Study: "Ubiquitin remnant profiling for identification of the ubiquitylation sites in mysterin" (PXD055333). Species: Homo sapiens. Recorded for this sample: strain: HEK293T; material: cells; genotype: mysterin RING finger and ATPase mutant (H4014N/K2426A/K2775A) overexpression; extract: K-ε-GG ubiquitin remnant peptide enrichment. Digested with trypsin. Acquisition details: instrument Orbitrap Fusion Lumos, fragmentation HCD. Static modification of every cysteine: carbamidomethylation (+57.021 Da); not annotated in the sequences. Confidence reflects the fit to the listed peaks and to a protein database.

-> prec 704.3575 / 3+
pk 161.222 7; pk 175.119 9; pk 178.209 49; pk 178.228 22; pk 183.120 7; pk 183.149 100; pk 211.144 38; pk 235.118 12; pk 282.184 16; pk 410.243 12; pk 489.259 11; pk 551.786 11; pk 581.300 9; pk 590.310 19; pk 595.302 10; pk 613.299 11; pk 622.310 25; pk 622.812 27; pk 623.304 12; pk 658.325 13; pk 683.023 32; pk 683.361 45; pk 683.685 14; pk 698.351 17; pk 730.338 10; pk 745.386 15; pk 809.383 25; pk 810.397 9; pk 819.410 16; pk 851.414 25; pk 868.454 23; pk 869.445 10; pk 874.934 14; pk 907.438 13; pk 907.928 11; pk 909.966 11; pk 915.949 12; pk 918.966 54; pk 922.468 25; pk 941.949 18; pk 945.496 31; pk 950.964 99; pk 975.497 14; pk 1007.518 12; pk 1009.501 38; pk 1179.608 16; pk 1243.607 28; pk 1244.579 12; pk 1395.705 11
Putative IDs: {"PIAQK(gg)SEPHSLSSEALM(ox)R": "near certain"}
Calculated monoisotopic mass: 2110.0477 Da | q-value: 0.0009 | From protein: Diablo IAP-binding mitochondrial protein (DIABLO, Q9NR28) | Protein positions: 58-75 | Neutral mass: 2110.051 Da | Termini: one end was not made by the enzyme
Assigned peaks: 183.149 is a2, 950.964 is y16²⁺, 918.966 is y16-CH4SO²⁺, 683.361 is precursor-CH4SO³⁺+i, 211.144 is b2, 1009.501 is y9, 683.023 is precursor-CH4SO³⁺, 945.496 is y9-CH4SO, 1243.607 is y11, 622.812 is y11²⁺+i, 922.468 is y8, 622.310 is y11²⁺, 809.383 is y7, 851.414 is y14²⁺, 868.454 is b7, 590.310 is y11-CH4SO²⁺, 941.949 is y16-H2O²⁺, 698.351 is precursor-H2O³⁺, 282.184 is b3, 1179.608 is y11-CH4SO, 745.386 is y7-CH4SO, 235.118 is int(PH), 410.243 is b4, 613.299 is y11-H2O²⁺, 551.786 is b9²⁺, 595.302 is b10²⁺, 175.119 is y1